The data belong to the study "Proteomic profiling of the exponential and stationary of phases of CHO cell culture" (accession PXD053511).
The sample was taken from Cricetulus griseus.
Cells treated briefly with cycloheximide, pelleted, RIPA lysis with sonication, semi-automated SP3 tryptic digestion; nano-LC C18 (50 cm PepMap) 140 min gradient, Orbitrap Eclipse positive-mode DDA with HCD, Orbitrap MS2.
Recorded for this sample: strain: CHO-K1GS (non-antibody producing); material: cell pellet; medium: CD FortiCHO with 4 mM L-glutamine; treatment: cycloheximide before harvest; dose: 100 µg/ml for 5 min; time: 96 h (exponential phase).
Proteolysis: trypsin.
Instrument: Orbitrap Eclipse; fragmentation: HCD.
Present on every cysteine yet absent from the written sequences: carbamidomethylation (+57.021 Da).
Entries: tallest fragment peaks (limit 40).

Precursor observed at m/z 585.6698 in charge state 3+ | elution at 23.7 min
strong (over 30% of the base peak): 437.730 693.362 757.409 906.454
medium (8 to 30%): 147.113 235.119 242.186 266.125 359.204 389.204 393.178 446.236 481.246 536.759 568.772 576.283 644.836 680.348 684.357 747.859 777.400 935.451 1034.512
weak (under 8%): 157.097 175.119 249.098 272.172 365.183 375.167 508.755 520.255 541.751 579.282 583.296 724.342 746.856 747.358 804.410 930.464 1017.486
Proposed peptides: {"LKKPPTDEELKETVK": "90%"}
Molecular formula: C78H135N19O26 | Share of listed intensity explained: 31% | Observed mass: 1753.988 Da | Residues the ladder does not order: L1-K2, P5-V14
Fragment ions: 693.362 [y12^2+], 757.409 [y13^2+], 242.186 [b2], 147.113 [y1], 644.836 [y11^2+], 684.357 [y12-H2O^2+]